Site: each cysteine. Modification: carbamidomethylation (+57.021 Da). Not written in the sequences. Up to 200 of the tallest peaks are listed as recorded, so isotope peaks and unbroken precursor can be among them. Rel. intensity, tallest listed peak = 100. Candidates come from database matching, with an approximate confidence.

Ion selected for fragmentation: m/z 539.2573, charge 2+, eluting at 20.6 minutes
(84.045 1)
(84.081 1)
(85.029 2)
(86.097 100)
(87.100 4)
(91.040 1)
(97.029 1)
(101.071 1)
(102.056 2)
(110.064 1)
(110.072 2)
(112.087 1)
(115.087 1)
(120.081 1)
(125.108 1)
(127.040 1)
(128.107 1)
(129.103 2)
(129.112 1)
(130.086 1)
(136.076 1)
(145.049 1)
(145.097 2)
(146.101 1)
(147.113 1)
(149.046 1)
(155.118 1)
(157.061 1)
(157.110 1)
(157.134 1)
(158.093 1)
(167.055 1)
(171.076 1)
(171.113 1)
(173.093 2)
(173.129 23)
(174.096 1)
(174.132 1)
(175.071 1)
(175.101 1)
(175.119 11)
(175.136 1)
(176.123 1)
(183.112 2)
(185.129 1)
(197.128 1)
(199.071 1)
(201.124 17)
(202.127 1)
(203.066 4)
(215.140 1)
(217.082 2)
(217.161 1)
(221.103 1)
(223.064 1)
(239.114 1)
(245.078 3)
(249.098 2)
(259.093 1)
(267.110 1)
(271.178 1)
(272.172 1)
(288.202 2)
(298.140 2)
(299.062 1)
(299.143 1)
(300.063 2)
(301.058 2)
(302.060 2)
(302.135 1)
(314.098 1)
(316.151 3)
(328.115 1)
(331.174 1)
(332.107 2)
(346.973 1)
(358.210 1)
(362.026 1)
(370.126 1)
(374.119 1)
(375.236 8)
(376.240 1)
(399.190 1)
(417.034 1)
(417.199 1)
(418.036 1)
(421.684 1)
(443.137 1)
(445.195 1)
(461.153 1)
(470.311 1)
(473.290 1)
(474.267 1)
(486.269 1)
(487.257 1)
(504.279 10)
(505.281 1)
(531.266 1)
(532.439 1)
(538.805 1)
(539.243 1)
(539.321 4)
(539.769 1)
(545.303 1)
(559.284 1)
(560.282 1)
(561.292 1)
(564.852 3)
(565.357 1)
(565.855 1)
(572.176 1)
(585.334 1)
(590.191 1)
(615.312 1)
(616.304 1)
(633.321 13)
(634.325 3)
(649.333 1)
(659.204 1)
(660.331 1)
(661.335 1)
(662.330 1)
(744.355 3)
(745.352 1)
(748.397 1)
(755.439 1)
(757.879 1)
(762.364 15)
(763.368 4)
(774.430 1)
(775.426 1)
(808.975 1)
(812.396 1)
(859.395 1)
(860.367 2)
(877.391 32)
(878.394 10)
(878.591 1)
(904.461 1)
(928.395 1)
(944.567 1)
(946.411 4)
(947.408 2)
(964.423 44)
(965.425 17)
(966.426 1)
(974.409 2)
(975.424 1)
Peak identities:
y1 175.12
y2 288.20
y3 375.24
y4 504.28
y5 633.32
y6 762.36
y7 877.39
y8 964.42
b2 201.12
b3 316.15
b4 445.20
y1-H2O 157.11
y1-NH3 158.09
y2-NH3 271.18
y3-NH3 358.21
y4-H2O 486.27
y5-H2O 615.31
y6-H2O 744.36
y7-NH3 860.37
y8-H2O 946.41
b2-H2O 183.11
b3-H2O 298.14
a2 173.13
a4 417.20
internal SD-CO 175.07
internal ES-H2O 199.07
internal SD 203.07
internal ES 217.08
internal DE 245.08
internal EE 259.09
internal SDE-H2O 314.10
internal SDE 332.11
internal DEE 374.12
internal SDEE 461.15
E-H2O immonium 84.05
L/I immonium 86.10
E immonium 102.06
R-NH3 immonium 112.09
R immonium 129.11
L/I immonium isotope 87.10
a2 isotope 174.13
y1 isotope 176.12
b2 isotope 202.13
b3-H2O isotope 299.14
y3 isotope 376.24
y4 isotope 505.28
y5 isotope 634.33
y6-H2O isotope 745.35
y6 isotope 763.37
y7 isotope 878.39
y8-H2O isotope 947.41
y8 isotope 965.43
y8 2nd isotope 966.43
Proposed sequence: ISDEEESIR
Confidence: high, 99%
Modifications: none | Formula: C43H72N12O20 | Matched intensity: 83% | Cleavages seen: 8 of 8 | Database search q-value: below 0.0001 | Source protein: SIS domain-containing protein (FRAAL1273, Q0RR87) | Location: 298-306 | Species: Frankia alni | Measured neutral mass: 1076.500 Da

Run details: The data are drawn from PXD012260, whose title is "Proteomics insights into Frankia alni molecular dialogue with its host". Sample species: Frankia alni ACN14a. Proteins briefly run into SDS-PAGE, excised as a single band, trypsin-digested; peptides analysed by nanoLC-MS/MS on a Q Exactive HF. Sample details: strain: ACN14a. Protein cleavage by trypsin.